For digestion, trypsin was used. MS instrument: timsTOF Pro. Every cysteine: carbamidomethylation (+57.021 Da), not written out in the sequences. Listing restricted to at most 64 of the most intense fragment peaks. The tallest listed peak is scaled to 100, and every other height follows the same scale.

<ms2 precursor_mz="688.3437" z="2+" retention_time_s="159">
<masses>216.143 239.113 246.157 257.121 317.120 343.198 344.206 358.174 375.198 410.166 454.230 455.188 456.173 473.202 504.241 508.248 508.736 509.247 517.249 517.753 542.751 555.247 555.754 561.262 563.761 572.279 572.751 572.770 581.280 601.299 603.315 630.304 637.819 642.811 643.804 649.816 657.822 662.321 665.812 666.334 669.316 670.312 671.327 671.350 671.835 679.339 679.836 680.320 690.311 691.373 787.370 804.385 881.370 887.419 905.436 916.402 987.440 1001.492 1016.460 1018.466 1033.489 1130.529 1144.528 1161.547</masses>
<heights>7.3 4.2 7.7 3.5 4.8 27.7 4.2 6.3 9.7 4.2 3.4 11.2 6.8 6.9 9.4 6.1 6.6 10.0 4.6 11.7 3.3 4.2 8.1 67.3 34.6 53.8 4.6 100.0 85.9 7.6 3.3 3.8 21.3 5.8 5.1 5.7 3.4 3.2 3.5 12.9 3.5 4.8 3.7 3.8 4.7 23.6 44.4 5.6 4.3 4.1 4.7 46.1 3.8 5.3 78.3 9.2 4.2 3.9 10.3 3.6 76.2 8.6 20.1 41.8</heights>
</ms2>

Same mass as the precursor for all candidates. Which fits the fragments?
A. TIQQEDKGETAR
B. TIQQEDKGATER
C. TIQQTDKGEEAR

The answer is TIQQTDKGEEAR, option C.

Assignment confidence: 99%
Fragment annotation: 572.770 y10-17^2+, 581.280 y10^2+, 905.436 y8, 1033.489 y9, 561.262 y5, 572.279 y10-18^2+, 804.385 y7, 679.836 precursor-17^2+, 1161.547 y10, 343.198 b3, 679.339 precursor-18^2+, 637.819 y11^2+, 1144.528 y10-17, 1016.460 y9-17, 375.198 y3, 504.241 y4, 1130.529 b10, 246.157 y2, 473.202 int(QQTD), 508.736 y9-17^2+, 358.174 y3-17, 508.248 y9-18^2+, 887.419 y8-18, 670.312 b6-17, 787.370 y7-17, 517.249 y9^2+, 1001.492 b9, 671.350 y6-18, 669.316 b6-18, 454.230 b4-17